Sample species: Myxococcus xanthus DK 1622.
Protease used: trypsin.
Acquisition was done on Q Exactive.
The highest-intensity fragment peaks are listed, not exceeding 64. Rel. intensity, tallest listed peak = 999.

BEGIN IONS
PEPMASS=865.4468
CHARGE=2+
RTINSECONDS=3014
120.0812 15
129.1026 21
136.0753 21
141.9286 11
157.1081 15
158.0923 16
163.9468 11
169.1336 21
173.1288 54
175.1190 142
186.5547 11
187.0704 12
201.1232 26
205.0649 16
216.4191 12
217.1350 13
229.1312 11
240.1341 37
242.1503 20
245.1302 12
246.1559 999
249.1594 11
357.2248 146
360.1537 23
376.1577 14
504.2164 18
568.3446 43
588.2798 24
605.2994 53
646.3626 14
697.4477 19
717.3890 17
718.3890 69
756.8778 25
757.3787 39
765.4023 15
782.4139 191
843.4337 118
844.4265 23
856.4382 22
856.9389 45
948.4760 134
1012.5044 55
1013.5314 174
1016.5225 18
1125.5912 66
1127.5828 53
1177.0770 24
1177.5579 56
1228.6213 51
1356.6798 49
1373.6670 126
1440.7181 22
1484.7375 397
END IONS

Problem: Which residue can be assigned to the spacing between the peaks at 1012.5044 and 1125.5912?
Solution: The gap is 113.0868, which matches leucine or isoleucine (L/I), residue mass 113.0841.

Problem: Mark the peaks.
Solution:
  175.1190 y1
  246.1559 y2
  605.2994 y5
  718.3890 y6
  948.4760 y8
  1177.5579 y11
  1373.6670 y13
  201.1232 b2
  357.2248 b3
  782.4139 b8
  1012.5044 b10
  1125.5912 b11
  1484.7375 b14
  157.1081 y1-H2O
  158.0923 y1-NH3
  229.1312 y2-NH3
  588.2798 y5-NH3
  756.8778 y14-NH3++
  173.1288 a2
  856.4382 parent-H2O++
  856.9389 parent-NH3++
  187.0704 int. DA
  217.1350 int. PF-CO
  245.1302 int. PF
  360.1537 int. PFD
  120.0812 immonium F
  757.3787 y14-NH3++ M+1

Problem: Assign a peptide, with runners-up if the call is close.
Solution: TVRPVGGDTELPFDAR
Certainty: near certain, 99%
Close rivals: none in contention
Probable second peptide in the scan: DIM(+15.99)GATNPAQAAEGTIR/2 at m/z 866.41, with y7 717.3890, y10 1013.5314, y11 1127.5828, y12 1228.6213, y14 1356.6798